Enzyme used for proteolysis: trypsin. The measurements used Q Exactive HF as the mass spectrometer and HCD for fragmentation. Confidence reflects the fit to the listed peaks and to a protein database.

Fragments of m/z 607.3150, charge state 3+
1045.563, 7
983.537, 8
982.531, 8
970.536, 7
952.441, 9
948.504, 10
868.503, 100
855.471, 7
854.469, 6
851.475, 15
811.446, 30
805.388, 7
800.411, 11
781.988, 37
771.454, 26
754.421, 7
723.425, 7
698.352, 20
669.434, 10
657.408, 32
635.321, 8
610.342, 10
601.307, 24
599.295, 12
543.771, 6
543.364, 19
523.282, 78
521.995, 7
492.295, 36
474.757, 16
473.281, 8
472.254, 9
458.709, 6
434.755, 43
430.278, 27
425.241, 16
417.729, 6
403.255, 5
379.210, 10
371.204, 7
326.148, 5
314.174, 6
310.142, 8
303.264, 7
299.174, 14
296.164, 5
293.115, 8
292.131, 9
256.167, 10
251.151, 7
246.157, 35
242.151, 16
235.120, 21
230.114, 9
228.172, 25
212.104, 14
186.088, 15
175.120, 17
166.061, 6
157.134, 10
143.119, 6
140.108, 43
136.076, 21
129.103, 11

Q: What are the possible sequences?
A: {"NKQTYSTEPNNLK[Propionyl]AR": "90%"}

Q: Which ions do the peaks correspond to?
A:
175.120 → y1
246.157 → y2
430.278 → y3
543.364 → y4
657.408 → y5
771.454 → y6
868.503 → y7
434.755 → y7²⁺
371.204 → b3
472.254 → b4
635.321 → b5
952.441 → b8
754.421 → y6-NH3
851.475 → y7-NH3
805.388 → b7-H2O
326.148 → PNN internal
136.076 → Imm-Y

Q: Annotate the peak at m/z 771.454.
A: The annotation at m/z 771.454 is y6, which stands for the last 6 residues (NNLKAR), charge 1+.